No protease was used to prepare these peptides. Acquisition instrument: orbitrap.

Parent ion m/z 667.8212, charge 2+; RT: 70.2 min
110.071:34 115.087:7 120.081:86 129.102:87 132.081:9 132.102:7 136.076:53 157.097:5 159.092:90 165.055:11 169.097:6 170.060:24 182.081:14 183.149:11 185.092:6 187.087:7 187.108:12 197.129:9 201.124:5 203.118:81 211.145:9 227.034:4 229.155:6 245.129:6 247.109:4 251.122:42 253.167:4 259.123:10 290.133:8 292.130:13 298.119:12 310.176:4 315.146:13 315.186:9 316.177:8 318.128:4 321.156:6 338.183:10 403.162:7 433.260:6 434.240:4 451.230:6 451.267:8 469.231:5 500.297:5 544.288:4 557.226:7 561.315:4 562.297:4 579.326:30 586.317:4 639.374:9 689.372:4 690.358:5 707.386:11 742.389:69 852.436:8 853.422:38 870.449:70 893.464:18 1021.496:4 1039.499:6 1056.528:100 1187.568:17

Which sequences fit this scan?
FMWQYQLRY
P(correct): 0.99
Not ruled out: nothing close

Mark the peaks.
120.081  F immonium
136.076  Y immonium
159.092  W immonium
182.081  y1
251.122  a2
290.133  internal-MW-CO
292.130  internal-QY
315.146  internal-WQ
318.128  internal-MW
321.156  y2-NH3
338.183  y2
433.260  y3-H2O
434.240  y3-NH3
451.267  y3
561.315  y4-H2O
562.297  y4-NH3
579.326  y4
742.389  y5
853.422  y6-NH3
870.449  y6
1039.499  y7-NH3
1056.528  y7
1187.568  y8

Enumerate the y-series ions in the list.
y1, y2, y3, y4, y5, y6, y7 and y8.

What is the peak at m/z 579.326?
Assignment for m/z 579.326: y4, i.e. the last 4 residues (QLRY), charge 1+.